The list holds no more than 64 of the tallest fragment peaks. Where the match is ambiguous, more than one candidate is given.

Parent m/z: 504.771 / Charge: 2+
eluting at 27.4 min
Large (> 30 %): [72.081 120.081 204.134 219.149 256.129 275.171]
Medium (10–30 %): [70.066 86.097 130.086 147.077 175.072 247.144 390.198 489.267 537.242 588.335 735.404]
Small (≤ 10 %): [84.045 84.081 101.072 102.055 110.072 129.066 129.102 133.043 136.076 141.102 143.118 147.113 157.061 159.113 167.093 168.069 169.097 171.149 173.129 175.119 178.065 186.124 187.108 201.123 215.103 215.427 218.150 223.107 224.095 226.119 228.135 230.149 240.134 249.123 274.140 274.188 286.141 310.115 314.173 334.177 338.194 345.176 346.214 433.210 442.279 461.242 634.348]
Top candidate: SSVFVVD[+57.0215]AK (prob. 50%); else SSVFVVDAK[+57.0215] (prob. 20%); else something else (prob. 30%)
The fragments leave the site open.
Fragment matches (top candidate): 72.08 -> imm V, 84.08 -> imm K-NH3, 120.08 -> imm F, 129.10 -> y1-H2O, 130.09 -> y1-NH3, 147.08 -> a2, 147.11 -> y1, 157.06 -> b2-H2O, 159.11 -> int. SV-CO, 169.10 -> int. SV-H2O, 175.07 -> b2, 187.11 -> int. SV, 201.12 -> y2-NH3, 218.15 -> y2, 219.15 -> int. VF-CO, 247.14 -> int. VF, 256.13 -> b3-H2O, 274.14 -> b3, 334.18 -> int. SVF, 346.21 -> int. VFV, 390.20 -> y3, 489.27 -> y4, 588.34 -> y5, 735.40 -> y6

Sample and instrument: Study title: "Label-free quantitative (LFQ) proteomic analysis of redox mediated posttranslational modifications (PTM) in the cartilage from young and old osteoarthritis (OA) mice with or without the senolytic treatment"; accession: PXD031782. The sample analysed here came from Mus musculus. The peptides result from digestion with trypsin. MS instrument: Q Exactive HF.